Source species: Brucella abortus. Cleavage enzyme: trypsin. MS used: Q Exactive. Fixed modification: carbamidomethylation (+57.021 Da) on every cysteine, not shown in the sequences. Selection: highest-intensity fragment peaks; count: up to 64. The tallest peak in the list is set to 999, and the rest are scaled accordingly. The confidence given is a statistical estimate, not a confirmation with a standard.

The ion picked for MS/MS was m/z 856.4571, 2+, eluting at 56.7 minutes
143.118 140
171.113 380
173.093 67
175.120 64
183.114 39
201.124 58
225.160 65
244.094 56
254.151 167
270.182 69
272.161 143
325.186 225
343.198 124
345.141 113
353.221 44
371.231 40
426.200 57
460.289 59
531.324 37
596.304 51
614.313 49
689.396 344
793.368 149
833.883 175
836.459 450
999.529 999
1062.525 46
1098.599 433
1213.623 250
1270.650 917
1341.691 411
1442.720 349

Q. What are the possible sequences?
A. VAVTAGDVYFGTAATIR, probability 0.99

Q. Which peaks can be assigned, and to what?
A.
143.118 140 a2
171.113 380 b2
173.093 67 int(TA)
175.120 64 y1
183.114 39 int(VT-H2O)
201.124 58 int(VT)
225.160 65 ?
244.094 56 int(AGD)
254.151 167 int(AVT-H2O)
270.182 69 b3
272.161 143 int(AVT)
325.186 225 ?
343.198 124 int(AVTA)
345.141 113 int(TAGD)
353.221 44 b4-H2O
371.231 40 b4
426.200 57 ?
460.289 59 y4
531.324 37 y5
596.304 51 b7-H2O
614.313 49 b7
689.396 344 y7
793.368 149 ?
833.883 175 ?
836.459 450 y8
999.529 999 y9
1062.525 46 b11-H2O
1098.599 433 y10
1213.623 250 y11
1270.650 917 y12
1341.691 411 y13
1442.720 349 y14

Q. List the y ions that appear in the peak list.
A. y1, y4, y5, y7, y8, y9, y10, y11, y12, y13 and y14.